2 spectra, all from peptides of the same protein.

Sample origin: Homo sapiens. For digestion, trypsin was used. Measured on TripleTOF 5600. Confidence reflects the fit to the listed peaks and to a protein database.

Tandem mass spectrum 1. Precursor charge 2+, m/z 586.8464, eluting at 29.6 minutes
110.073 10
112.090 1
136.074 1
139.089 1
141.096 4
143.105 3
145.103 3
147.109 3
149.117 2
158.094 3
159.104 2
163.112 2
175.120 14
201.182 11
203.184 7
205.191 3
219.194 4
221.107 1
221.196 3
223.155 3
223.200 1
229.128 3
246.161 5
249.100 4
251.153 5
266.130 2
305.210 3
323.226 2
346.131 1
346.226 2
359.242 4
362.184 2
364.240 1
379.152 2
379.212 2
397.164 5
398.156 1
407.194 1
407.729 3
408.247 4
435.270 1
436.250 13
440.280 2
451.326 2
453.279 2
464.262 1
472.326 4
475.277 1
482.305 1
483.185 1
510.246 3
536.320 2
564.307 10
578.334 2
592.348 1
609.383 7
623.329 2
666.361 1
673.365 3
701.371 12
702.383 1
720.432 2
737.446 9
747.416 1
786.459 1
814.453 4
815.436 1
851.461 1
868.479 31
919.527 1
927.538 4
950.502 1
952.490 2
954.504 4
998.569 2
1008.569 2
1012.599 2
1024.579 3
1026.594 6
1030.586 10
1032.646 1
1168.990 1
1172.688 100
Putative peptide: (itraq8)-MQHLIAR
Estimated probability: 0.99
Peak annotations: 110.073 Imm-H | 158.094 y_1-NH3 | 175.120 y_1 | 229.128 y_2-NH3 | 305.210 tag ion | 359.242 y_3 | 379.212 internal QHL | 407.729 b_4²⁺ | 435.270 internal HLIA | 436.250 b_1 | 472.326 y_4 | 536.320 a_2 | 564.307 b_2 | 578.334 prec-NH3²⁺ | 592.348 y_5-NH3 | 609.383 y_5 | 673.365 a_3 | 701.371 b_3 | 737.446 y_6 | 786.459 a_4 | 814.453 b_4 | 927.538 b_5 | 998.569 b_6 | 1172.688 prec

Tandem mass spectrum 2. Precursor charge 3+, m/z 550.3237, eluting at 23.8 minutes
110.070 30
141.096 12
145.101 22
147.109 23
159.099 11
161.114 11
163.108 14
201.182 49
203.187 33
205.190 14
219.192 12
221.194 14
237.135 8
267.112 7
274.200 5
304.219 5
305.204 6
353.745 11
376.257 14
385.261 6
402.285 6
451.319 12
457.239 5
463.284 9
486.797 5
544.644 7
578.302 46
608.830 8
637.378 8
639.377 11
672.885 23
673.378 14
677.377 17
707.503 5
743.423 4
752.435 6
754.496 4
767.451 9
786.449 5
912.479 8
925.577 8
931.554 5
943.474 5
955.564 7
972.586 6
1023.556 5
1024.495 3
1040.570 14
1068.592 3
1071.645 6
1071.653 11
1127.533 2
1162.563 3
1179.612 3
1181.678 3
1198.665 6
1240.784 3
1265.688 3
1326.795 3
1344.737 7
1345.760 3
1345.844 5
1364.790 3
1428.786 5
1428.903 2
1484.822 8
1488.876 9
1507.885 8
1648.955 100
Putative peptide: (itraq8)-ASDVHEVRK(itraq8)
Estimated probability: 0.99
Peak annotations: 110.070 Imm-H | 304.219 y_2²⁺ | 353.745 y_3²⁺ | 376.257 b_1 | 451.319 y_1 | 463.284 b_2 | 486.797 y_5²⁺ | 544.644 prec-NH3³⁺ | 578.302 b_3 | 677.377 b_4 | 943.474 b_6 | 955.564 y_5-NH3 | 972.586 y_5 | 1071.653 y_6 | 1198.665 b_8 | 1648.955 prec

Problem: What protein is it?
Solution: Pyruvate kinase PKM (PKM, P14618).

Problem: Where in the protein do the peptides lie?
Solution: ASDVHEVRK (248-256), MQHLIAR (377-383).

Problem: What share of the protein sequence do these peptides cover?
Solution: 3% of the protein: 16 of 531 residues.